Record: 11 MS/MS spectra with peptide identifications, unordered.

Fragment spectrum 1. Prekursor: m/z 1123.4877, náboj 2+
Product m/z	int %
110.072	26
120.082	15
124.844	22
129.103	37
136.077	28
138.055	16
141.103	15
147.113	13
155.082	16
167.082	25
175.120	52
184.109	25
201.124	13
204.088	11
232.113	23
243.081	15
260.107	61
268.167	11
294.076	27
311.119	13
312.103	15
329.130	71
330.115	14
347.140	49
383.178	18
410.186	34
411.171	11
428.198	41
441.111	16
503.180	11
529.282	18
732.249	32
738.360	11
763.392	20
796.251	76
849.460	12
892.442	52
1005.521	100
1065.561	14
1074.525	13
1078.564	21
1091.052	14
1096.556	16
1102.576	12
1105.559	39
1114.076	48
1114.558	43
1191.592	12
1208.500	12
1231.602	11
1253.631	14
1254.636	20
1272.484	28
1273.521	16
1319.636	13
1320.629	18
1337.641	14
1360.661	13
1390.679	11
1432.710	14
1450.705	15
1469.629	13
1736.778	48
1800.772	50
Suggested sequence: QMSVPGIFNPHEIPEEM(ox)C(cam)D
Posterior probability: 0.85
Fragment assignments:
mz,ion
110.072,Imm-H
120.082,Imm-F
232.113,a2
243.081,b2-NH3
260.107,b2
268.167,internal-PGI
294.076,y2
329.130,b3-H2O
330.115,b3-NH3
347.140,b3
428.198,b4-H2O
441.111,y3
503.180,internal-PEEM(ox)
529.282,internal-PGIFN
732.249,y6-CH4SO
796.251,y6
1208.500,y10-CH4SO
1272.484,y10
1319.636,b12-H2O
1320.629,b12-H2O 13C
1337.641,b12
1432.710,b13-H2O
1450.705,b13
1800.772,y15

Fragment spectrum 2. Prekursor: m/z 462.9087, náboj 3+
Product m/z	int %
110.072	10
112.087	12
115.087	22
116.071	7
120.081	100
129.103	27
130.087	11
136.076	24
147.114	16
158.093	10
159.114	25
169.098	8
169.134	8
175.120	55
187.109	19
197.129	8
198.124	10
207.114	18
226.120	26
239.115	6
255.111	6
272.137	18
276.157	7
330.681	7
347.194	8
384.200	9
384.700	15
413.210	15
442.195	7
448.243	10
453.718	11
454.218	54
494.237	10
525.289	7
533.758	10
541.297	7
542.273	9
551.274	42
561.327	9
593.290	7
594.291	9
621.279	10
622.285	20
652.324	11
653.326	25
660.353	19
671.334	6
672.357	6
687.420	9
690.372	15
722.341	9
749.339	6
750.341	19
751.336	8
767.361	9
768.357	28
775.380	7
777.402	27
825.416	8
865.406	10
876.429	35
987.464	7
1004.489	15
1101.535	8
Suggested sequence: VSVPQTDMRPEK
Posterior probability: 0.99
Fragment assignments:
mz,ion
112.087,Imm-R-NH3
129.103,y1-H2O
130.087,y1-NH3
147.114,y1
159.114,a2
169.098,b2-H2O
187.109,b2
276.157,y2
330.681,y5^2+
442.195,internal-PQTD
494.237,y8-NH3^2+
542.273,y9-H2O^2+
551.274,y9^2+
660.353,y5
775.380,y6
876.429,y7
987.464,y8-NH3
1004.489,y8
1101.535,y9

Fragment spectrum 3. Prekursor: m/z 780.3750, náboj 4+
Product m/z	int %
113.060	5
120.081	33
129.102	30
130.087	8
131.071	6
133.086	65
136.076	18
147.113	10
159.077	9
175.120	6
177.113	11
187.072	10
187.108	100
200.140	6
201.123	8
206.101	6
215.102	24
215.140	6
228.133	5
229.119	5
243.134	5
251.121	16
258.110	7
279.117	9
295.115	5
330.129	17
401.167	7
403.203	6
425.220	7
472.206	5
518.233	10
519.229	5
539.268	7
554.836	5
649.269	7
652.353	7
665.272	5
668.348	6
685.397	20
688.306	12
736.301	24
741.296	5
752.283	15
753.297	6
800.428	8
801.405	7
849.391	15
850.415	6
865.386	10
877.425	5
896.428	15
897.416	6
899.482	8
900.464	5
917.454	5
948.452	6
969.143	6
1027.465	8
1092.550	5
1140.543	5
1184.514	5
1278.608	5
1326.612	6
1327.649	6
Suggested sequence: DVDAAYM(ox)NKVELEAKVDALMDEINFMK
Posterior probability: 0.99
Fragment assignments:
mz,ion
120.081,Imm-F
129.102,y1-H2O
130.087,y1-NH3
136.076,Imm-Y
147.113,y1
187.108,a2
215.102,b2
258.110,internal-DAA
330.129,b3
401.167,b4
425.220,y3
472.206,b5
539.268,y4
652.353,y5
877.425,y15^2+
896.428,y7
1027.465,y8
1140.543,y9
1326.612,y11

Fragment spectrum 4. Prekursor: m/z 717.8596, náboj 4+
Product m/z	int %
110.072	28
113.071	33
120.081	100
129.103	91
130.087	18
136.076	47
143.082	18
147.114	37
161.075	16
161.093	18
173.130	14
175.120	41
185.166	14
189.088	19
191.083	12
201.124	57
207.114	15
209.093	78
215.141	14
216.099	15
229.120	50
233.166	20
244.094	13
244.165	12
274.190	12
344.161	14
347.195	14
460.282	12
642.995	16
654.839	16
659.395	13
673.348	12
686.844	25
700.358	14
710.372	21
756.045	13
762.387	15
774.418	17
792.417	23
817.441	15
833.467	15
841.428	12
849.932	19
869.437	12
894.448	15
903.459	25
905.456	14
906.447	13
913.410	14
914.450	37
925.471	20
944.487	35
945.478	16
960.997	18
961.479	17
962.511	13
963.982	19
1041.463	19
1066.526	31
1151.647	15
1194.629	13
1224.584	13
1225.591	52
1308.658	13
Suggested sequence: TSM(ox)NAHSLSEEADSLKHQLDVVIAEK
Posterior probability: 0.90
Fragment assignments:
mz,ion
110.072,Imm-H
129.103,y1-H2O
130.087,y1-NH3
147.114,y1
161.093,a2
189.088,b2
347.195,y3
460.282,y4
833.467,y15^2+
962.511,y17^2+
1151.647,y10

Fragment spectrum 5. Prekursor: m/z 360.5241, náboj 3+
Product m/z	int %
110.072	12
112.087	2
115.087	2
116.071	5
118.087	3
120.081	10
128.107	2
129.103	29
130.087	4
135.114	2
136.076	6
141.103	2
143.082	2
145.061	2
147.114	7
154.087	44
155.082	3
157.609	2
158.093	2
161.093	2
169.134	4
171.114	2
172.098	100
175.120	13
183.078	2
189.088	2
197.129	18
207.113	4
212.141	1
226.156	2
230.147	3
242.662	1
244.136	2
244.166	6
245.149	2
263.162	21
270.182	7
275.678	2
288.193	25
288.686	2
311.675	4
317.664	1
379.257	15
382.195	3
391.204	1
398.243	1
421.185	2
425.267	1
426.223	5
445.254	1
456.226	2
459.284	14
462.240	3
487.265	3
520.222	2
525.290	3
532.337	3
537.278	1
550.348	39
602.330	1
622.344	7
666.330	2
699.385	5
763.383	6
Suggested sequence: STKPGFAM(ox)PK
Posterior probability: 0.90
Fragment assignments:
mz,ion
120.081,Imm-F
129.103,y1-H2O
130.087,y1-NH3
147.114,y1
161.093,a2
189.088,b2
226.156,y2-H2O
244.166,y2
382.195,y7^2+
391.204,y3
398.243,y4-CH4SO
462.240,y4
602.330,y6-CH4SO
666.330,y6
699.385,y7-CH4SO
763.383,y7

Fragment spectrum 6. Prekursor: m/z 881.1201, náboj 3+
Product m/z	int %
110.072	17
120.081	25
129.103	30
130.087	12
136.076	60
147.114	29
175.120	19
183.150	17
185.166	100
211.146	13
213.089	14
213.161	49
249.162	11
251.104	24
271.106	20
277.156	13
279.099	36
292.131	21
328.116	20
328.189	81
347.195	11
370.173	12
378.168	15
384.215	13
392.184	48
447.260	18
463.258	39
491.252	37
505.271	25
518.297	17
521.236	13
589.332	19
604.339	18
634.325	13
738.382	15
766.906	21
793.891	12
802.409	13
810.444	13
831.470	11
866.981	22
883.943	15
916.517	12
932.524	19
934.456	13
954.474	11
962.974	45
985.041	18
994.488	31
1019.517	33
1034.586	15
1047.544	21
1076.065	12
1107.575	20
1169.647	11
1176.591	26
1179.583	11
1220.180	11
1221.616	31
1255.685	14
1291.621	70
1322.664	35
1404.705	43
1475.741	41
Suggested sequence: LVDYILGTYQAIDEDTNKAASNVK
Posterior probability: 0.99
Fragment assignments:
mz,ion
129.103,y1-H2O
130.087,y1-NH3
136.076,Imm-Y
147.114,y1
185.166,a2
213.161,b2
249.162,internal-YI-CO
251.104,internal-DY-CO
277.156,internal-YI
279.099,internal-DY
292.131,internal-YQ
328.189,b3
378.168,internal-VDY
392.184,internal-DYI
447.260,y4
463.258,a4
491.252,b4
505.271,internal-DYIL
518.297,y5
589.332,y6
604.339,b5
738.382,y14^2+
793.891,y15-NH3^2+
802.409,y15^2+
831.470,y8
883.943,y16^2+
932.524,y9
934.456,y17^2+
962.974,y18^2+
1019.517,y19^2+
1047.544,y10
1076.065,y20^2+
1176.591,y11
1291.621,y12
1404.705,y13
1475.741,y14

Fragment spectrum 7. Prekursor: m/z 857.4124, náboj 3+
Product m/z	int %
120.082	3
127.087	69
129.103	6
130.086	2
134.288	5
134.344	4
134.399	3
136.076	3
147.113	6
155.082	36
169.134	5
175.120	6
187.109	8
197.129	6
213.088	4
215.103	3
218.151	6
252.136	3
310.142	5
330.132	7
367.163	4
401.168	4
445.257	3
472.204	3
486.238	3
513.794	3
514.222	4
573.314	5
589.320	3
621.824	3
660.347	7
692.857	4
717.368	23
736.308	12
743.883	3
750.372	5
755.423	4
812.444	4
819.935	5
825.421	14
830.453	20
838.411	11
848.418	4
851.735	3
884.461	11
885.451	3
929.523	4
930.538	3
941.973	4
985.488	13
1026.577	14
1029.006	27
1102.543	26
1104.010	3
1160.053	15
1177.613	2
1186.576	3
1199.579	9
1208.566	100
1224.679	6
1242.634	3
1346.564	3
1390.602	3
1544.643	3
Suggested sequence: GPPDFSSDEEREPTPVLGSGAAAAGR
Posterior probability: 0.99
Fragment assignments:
mz,ion
120.082,Imm-F
127.087,a2
155.082,b2
169.134,internal-PV-CO
175.120,y1
197.129,internal-PV
213.088,internal-PD
252.136,b3
310.142,internal-PPD
367.163,b4
445.257,y5
513.794,y12^2+
573.314,y7
660.347,y8
717.368,y9
755.423,y16^2+
812.444,y10-H2O
819.935,y17^2+
830.453,y10
838.411,y25^3+
851.735,precursor-NH3^3+
884.461,y18^2+
929.523,y11
941.973,y19^2+
985.488,y20^2+
1026.577,y12
1029.006,y21^2+
1102.543,y22^2+
1160.053,y23^2+
1199.579,y24-H2O^2+
1224.679,y14
1346.564,b12

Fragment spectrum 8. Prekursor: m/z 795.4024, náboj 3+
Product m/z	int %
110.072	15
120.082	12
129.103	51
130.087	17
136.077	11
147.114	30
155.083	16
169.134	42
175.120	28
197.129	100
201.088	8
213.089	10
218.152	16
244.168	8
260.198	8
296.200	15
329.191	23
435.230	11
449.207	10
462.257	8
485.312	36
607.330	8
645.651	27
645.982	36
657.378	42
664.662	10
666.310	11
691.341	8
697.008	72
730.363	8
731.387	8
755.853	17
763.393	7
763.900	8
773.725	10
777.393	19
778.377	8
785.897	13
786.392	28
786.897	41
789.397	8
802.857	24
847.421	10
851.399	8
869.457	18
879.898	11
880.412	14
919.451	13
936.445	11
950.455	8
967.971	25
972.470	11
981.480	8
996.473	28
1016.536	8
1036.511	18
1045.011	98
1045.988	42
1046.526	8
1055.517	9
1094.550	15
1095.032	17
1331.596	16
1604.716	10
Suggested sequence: VPVPGPGSGGNGPEREGPEEPGLAK
Posterior probability: 0.90
Fragment assignments:
mz,ion
129.103,y1-H2O
130.087,y1-NH3
147.114,y1
169.134,a2
197.129,b2
218.152,y2
296.200,b3
485.312,y5
697.008,y22^3+
789.397,precursor-H2O^3+
847.421,y17^2+
919.451,y19^2+
950.455,b20^2+
967.971,y20^2+
996.473,y21^2+
1036.511,y22-NH3^2+
1045.011,y22^2+
1055.517,b13-H2O
1094.550,y23^2+

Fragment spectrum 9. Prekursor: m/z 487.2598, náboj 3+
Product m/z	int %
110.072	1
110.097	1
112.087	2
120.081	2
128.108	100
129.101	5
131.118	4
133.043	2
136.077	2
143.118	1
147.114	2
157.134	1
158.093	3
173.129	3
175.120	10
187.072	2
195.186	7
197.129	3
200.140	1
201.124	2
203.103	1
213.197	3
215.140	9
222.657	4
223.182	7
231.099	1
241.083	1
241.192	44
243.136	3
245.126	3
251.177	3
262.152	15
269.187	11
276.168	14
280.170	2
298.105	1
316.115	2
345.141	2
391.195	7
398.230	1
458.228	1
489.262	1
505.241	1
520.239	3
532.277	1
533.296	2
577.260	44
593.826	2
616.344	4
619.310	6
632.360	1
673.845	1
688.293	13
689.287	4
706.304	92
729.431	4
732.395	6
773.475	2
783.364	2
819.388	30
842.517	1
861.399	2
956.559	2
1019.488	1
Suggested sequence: LC(cam)TENLLKPDTR
Posterior probability: 0.90
Fragment assignments:
mz,ion
112.087,Imm-R-NH3
133.043,Imm-C(cam)
158.093,y1-NH3
175.120,y1
276.168,y2
391.195,y3
593.826,y10^2+
616.344,y5
673.845,y11^2+
729.431,y6
842.517,y7
956.559,y8

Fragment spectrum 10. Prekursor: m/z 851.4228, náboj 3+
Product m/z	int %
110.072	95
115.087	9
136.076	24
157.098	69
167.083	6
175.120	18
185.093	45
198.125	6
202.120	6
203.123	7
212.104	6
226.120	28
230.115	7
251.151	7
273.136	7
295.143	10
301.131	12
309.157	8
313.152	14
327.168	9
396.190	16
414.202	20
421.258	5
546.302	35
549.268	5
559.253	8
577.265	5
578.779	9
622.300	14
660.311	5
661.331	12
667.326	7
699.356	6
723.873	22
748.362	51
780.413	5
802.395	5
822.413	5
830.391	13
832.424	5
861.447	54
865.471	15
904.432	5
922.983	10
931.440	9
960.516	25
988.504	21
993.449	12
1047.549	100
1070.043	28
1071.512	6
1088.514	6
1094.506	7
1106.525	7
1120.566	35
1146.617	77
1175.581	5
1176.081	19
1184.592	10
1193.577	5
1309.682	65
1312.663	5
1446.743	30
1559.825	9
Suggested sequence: SPQTYMDGLLHYVSVISDNSGLR
Posterior probability: 0.99
Fragment assignments:
mz,ion
110.072,Imm-H
136.076,Imm-Y
157.098,a2
167.083,b2-H2O
175.120,y1
185.093,b2
198.125,internal-PQ-CO
202.120,internal-QT-CO
212.104,internal-QT-H2O
226.120,internal-PQ
230.115,internal-QT
251.151,internal-LH
273.136,internal-HY-CO
295.143,b3-H2O
301.131,internal-HY
309.157,internal-PQT-H2O
313.152,b3
327.168,internal-PQT
396.190,b4-H2O
414.202,b4
421.258,internal-GLLH
546.302,y5
549.268,a5
559.253,b5-H2O
577.265,b5
622.300,b11^2+
661.331,y6
723.873,y13^2+
748.362,y7
780.413,y14^2+
822.413,y22^3+
861.447,y8
865.471,y16^2+
922.983,y17^2+
960.516,y9
988.504,y18^2+
993.449,b9
1047.549,y10
1070.043,y19^2+
1088.514,b10-H2O
1106.525,b10
1120.566,y20^2+
1146.617,y11
1175.581,y21-H2O^2+
1176.081,y21-NH3^2+
1184.592,y21^2+
1309.682,y12
1446.743,y13
1559.825,y14

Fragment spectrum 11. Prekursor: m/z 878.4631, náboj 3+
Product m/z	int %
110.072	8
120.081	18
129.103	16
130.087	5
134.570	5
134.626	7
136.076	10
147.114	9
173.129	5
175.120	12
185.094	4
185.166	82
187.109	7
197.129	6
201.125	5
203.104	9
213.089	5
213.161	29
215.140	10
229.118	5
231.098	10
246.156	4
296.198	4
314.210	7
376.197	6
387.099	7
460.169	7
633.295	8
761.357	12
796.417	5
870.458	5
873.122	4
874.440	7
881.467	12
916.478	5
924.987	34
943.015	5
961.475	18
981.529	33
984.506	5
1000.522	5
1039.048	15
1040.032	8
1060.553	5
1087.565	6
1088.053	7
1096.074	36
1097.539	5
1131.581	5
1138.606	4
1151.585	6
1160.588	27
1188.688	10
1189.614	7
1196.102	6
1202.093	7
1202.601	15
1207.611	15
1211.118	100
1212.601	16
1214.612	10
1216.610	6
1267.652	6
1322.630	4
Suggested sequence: VITENDISGIRLDFVSLQQENSR
Posterior probability: 0.99
Fragment assignments:
mz,ion
120.081,Imm-F
173.129,internal-IS-CO
175.120,y1
185.166,a2
187.109,internal-VS
197.129,internal-IT-H2O
201.125,internal-IS
203.104,internal-TE-CO
213.089,internal-TE-H2O
213.161,b2
215.140,internal-IT
229.118,internal-DI
231.098,internal-TE
296.198,b3-H2O
314.210,b3
376.197,y3
460.169,internal-TEND
633.295,y5
761.357,y6
796.417,y13^2+
874.440,y7
881.467,y15^2+
916.478,y16-NH3^2+
924.987,y16^2+
961.475,y8
981.529,y17^2+
1039.048,y18^2+
1060.553,y9
1087.565,y19-NH3^2+
1096.074,y19^2+
1151.585,y20-H2O^2+
1160.588,y20^2+
1189.614,y10-H2O
1202.093,y21-H2O^2+
1202.601,y21-NH3^2+
1207.611,y10
1211.118,y21^2+
1267.652,y22^2+
1322.630,y11

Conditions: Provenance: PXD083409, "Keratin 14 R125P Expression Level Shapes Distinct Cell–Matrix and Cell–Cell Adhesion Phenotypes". The sample was prepared from Homo sapiens. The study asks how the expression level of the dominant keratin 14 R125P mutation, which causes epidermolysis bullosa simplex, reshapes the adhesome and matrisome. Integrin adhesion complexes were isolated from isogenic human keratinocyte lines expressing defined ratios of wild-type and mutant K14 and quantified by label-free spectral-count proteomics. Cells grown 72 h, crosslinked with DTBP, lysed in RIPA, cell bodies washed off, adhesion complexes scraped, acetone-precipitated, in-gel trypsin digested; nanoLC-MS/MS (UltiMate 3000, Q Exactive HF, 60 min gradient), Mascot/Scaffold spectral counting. Recorded for this sample: material: integrin adhesion complexes from keratinocytes; time: 72 h culture; extract: DTBP-crosslinked integrin adhesion complex isolation, in-gel trypsin digestion. The proteins were cleaved with trypsin. Recorded on Q Exactive HF.